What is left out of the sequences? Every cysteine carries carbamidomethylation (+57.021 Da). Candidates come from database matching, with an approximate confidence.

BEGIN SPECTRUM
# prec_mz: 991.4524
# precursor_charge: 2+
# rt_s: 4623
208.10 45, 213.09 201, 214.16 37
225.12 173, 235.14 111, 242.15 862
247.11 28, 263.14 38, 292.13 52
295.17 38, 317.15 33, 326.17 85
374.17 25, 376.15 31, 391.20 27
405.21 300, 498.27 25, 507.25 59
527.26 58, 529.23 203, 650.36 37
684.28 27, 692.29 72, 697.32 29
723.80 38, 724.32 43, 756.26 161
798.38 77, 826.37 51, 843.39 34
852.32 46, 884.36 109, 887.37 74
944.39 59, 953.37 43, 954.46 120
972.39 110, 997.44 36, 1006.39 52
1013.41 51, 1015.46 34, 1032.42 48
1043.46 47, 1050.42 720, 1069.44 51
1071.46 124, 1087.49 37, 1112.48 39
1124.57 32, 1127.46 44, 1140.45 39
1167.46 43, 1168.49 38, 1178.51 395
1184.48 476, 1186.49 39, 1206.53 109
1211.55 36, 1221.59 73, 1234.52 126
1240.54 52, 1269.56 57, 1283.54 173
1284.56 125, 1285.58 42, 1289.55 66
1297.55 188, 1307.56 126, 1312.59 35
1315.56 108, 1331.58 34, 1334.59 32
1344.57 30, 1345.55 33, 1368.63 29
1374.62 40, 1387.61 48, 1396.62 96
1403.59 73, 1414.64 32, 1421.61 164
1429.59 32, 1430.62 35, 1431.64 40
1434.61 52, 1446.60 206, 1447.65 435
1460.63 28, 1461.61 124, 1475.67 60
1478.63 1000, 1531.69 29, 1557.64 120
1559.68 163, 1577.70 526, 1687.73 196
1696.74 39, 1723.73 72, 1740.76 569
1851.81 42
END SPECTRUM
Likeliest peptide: LQYVGNEKPTCYPDIY + a sodium ion in place of a proton (+21.982 Da) (site open) (90%)
Precursor neutral mass: 1980.890 Da
Labelled peaks:
| m/z | ion |
|---|---|
| 214.16 | a2 |
| 225.12 | b2-NH3 |
| 235.14 | int. YV-CO |
| 242.15 | b2 |
| 263.14 | int. YV |
| 292.13 | int. QY |
| 295.17 | y2 |
| 391.20 | int. QYV |
| 405.21 | b3 |
| 529.23 | y4 |
| 692.29 | y5 |
| 756.26 | int. PTCYPD(+21.98) |
| 852.32 | y6 |
| 953.37 | y7 |
| 1032.42 | y8-H2O |
| 1050.42 | y8 |
| 1178.51 | y9 |
| 1289.55 | y10-H2O |
| 1307.56 | y10 |
| 1403.59 | y11-H2O |
| 1421.61 | y11 |
| 1460.63 | y12-H2O |
| 1461.61 | y12-NH3 |
| 1478.63 | y12 |
| 1559.68 | y13-H2O |
| 1577.70 | y13 |
| 1687.73 | b14 |
| 1723.73 | y14-NH3 |
| 1740.76 | y14 |
| 1851.81 | y15-NH3 |

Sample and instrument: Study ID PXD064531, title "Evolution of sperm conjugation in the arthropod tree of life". Sample conditions: organism: Cuerna striata; material: spermatostyles (pooled from several males); extract: SDS-PAGE gel slice, in-gel tryptic digest; fraction: gel slice 4. Proteins were proteolysed with trypsin. Mass spectrometer: Orbitrap Fusion Lumos.